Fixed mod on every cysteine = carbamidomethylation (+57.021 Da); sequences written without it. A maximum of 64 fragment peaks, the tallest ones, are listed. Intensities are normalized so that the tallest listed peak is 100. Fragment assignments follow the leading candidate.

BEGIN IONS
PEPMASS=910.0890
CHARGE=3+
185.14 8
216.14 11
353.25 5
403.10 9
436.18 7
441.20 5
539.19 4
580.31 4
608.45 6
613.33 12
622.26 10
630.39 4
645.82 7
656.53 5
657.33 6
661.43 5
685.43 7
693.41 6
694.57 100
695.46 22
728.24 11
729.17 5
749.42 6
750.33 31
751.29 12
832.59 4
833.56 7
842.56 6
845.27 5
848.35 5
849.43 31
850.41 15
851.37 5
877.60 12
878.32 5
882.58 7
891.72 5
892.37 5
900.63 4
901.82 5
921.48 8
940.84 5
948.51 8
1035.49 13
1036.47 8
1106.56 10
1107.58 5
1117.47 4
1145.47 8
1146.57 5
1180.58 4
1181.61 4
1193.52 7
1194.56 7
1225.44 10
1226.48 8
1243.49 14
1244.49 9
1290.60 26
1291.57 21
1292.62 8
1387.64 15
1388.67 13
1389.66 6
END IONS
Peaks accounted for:
* 185.14 = y1
* 436.18 = y4
* 622.26 = y6
* 693.41 = y7
* 750.33 = y8
* 849.43 = y9
* 948.51 = y10
* 1035.49 = y11
* 1106.56 = y12
* 1193.52 = y13
* 1290.60 = y14
* 645.82 = y14 2+
* 1387.64 = y15
* 694.57 = y15 2+
* 539.19 = b8 2+
* 685.43 = y15-H2O 2+
* 403.10 = b3-H3PO4
* 613.33 = b5-H3PO4
* 728.24 = b6-H3PO4
* 1243.49 = b10-H3PO4
* 877.60 = precursor-H3PO4 3+
* 729.17 = b6-H3PO4 isotope
* 751.29 = y8 isotope
* 850.41 = y9 isotope
* 1036.47 = y11 isotope
* 1107.58 = y12 isotope
* 1244.49 = b10-H3PO4 isotope
* 1291.57 = y14 isotope
* 1388.67 = y15 isotope
Suggested sequence: S[Phospho]R[Label:13C(6)15N(4)]S[Phospho]PLDK[Label:13C(6)15N(2)]DTYPPSASVVGASVGGHR[Label:13C(6)15N(4)] (prob. 0.99)
Calculated monoisotopic mass: 2727.2413 Da; Bond coverage: 13 of 24; From protein: RNA-binding protein 15 (RBM15, Q96T37); Position in protein: 257-281

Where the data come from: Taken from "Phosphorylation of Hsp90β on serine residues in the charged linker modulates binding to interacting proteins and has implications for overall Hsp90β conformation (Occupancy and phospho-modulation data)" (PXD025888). Species sampled: Homo sapiens. Instrument = Orbitrap Fusion. The fragment scans are low resolution (about ±0.5 m/z).